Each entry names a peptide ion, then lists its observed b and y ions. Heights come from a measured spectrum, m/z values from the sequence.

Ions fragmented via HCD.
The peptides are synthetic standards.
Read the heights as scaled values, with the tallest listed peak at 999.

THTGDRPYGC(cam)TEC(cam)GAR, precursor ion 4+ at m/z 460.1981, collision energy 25
	175.119;50 = y1
	232.108;110 = y4²⁺
	239.114;200 = b2
	246.156;20 = y2
	303.178;430 = y3
	340.162;20 = b3
	463.208;999 = y4
	464.717;70 = b8²⁺
	493.228;170 = b9²⁺
	573.243;320 = b10²⁺
	592.251;100 = y5
	623.767;300 = b11²⁺
	688.288;170 = b12²⁺
	693.298;20 = y6

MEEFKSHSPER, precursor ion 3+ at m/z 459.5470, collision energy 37
	175.119;400 = y1
	201.111;40 = y3²⁺
	261.090;180 = b2
	313.156;110 = y5²⁺
	333.152;10 = b5²⁺
	356.672;120 = y6²⁺
	390.133;30 = b3
	401.214;500 = y3
	420.720;170 = y7²⁺
	488.246;679 = y4
	494.254;160 = y8²⁺
	558.775;50 = y9²⁺
	623.297;70 = y10²⁺
	625.305;480 = y5
	712.337;999 = y6
	840.432;210 = y7
	987.501;70 = y8

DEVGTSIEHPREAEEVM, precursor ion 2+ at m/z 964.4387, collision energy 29
	150.058;50 = y1
	245.077;410 = b2
	249.127;60 = y2
	344.145;120 = b3
	401.167;100 = b4
	502.214;90 = b5
	549.256;10 = y9²⁺
	589.246;40 = b6
	613.777;10 = y10²⁺
	670.319;20 = y11²⁺
	675.818;20 = b12²⁺
	702.330;40 = b7
	711.336;50 = b13²⁺
	713.835;90 = y12²⁺
	764.359;90 = y13²⁺
	775.858;170 = b14²⁺
	792.870;310 = y14²⁺
	831.373;180 = b8
	840.379;999 = b15²⁺
	842.404;340 = y15²⁺
	863.393;50 = y7
	889.913;709 = b16²⁺
	906.925;160 = y16²⁺
	960.445;869 = y8
	968.432;310 = b9
	1097.504;370 = y9
	1226.547;260 = y10
	1339.631;90 = y11
	1426.663;80 = y12
	1527.711;20 = y13
	1584.732;10 = y14